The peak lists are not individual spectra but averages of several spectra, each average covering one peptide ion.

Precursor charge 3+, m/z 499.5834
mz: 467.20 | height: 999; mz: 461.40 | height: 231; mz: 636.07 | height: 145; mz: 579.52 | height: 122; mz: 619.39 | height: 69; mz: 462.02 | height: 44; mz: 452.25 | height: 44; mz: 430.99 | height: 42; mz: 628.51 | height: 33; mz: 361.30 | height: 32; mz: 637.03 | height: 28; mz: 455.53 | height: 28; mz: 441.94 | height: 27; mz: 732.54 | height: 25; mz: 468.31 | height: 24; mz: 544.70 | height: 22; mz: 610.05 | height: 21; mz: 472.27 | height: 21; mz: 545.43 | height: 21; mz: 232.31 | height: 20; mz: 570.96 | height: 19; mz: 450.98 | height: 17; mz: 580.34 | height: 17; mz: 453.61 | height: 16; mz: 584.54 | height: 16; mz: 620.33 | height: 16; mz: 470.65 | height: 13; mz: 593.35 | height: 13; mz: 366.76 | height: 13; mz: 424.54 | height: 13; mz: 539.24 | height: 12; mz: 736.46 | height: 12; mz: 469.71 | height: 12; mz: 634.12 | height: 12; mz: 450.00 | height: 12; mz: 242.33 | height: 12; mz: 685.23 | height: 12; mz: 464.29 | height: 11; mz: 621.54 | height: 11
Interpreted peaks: 361.30 is y3 +EGR | 732.54 is y6 +LEE | 628.51 is y10++ | 472.27 is y4-H2O | 579.52 is y10-H3PO4++ | 636.07 is y11-H3PO4++ | 455.53 is b8-H3PO4++ | 467.20 is prec-H3PO4+++
Match: KIS(ph)IDKLEEEGR
Conf.: near certain
Runners-up: none in contention
PTMs: phosphorylation on S3
Intensity explained: 62%
Order not fixed by the main ion series: K1-I2, S3-K6, L7-E9, E10-R12

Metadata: The biological material was derived from Plasmodium falciparum. Peptide fragmentation: CID. Fragment m/z values are accurate only to about 0.5.